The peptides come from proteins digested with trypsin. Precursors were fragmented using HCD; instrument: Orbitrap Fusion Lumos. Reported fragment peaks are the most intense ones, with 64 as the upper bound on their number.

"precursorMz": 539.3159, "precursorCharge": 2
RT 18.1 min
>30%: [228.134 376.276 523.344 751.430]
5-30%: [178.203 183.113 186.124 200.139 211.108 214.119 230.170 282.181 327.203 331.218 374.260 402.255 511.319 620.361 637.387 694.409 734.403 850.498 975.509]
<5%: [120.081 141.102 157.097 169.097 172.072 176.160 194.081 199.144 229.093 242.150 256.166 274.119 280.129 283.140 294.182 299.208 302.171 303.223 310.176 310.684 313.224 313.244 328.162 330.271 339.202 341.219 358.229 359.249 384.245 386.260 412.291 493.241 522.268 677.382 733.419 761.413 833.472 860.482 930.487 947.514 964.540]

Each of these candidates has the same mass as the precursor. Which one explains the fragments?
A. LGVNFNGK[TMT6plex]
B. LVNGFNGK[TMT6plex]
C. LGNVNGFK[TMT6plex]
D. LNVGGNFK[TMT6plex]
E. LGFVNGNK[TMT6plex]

Answer: D
Matched fragment ions of the b and y series: 3 for A, 5 for B, 4 for C, 9 for D and 2 for E.

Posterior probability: 0.99
Identified fragments: {"120.081": "imm(F)", "157.097": "internal-VG", "172.072": "internal-GN", "186.124": "internal-NV-CO", "200.139": "a2", "211.108": "b2-NH3", "214.119": "internal-NV", "228.134": "b2", "229.093": "internal-GGN", "230.170": "cleaved tag", "299.208": "a3", "310.176": "b3-NH3", "327.203": "b3", "328.162": "internal-NVGG", "359.249": "y1-NH3", "376.276": "y1", "523.344": "y2", "620.361": "y3-NH3", "637.387": "y3", "677.382": "y4-NH3", "694.409": "y4", "734.403": "y5-NH3", "751.430": "y5", "833.472": "y6-NH3", "850.498": "y6", "947.514": "y7-NH3", "964.540": "y7"}